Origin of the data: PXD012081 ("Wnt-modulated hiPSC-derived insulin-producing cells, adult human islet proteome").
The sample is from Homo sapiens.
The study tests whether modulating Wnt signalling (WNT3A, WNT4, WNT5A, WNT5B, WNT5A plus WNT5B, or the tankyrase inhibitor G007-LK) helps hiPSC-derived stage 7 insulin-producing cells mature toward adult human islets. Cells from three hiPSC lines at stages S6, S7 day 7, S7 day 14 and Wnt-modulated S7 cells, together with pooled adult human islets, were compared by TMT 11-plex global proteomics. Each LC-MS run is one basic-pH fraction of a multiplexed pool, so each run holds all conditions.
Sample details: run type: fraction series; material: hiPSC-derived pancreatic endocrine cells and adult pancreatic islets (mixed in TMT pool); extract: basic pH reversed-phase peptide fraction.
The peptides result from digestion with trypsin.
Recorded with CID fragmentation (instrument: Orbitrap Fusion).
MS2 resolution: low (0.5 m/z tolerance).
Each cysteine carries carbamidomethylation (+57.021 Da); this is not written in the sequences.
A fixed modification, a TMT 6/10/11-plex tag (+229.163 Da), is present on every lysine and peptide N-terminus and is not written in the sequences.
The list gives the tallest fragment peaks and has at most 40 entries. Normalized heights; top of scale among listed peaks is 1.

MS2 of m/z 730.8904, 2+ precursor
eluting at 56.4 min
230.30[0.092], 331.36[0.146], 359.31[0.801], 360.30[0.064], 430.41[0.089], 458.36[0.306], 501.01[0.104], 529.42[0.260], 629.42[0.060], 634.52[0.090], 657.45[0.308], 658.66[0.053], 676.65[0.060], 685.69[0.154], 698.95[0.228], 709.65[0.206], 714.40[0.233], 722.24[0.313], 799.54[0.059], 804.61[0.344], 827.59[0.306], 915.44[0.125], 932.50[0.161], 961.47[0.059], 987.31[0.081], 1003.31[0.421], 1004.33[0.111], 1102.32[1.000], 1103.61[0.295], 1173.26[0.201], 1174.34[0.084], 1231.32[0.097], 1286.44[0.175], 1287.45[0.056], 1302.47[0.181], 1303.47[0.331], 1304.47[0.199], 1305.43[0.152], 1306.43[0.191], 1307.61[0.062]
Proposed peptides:
- EVAQGLCDAIR	99%
PTMs: only the fixed ones; Molecular formula: C58[13C]4H106N17[15N]O20S; Calculated mass: 1459.7656 Da; Precursor error: +0.4 ppm; Matched intensity: 62%; Bond coverage: 5 of 10; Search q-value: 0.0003; Protein match: NAD(+) hydrolase SARM1 (SARM1, Q6SZW1); Residues: 111-121; Protein's organism: Homo sapiens
Explained peaks:
a1: 331.36
y3 or b1: 359.31
a2: 430.41
b2: 458.36
b3: 529.42
a4: 629.42
y5: 634.52
b4: 657.45
b5: 714.40
parent-H2O²⁺: 722.24
a6: 799.54
y7: 804.61
b6: 827.59
y8-NH3: 915.44
y8: 932.50
y9: 1003.31
y9 iso1: 1004.33
y10 or b8: 1102.32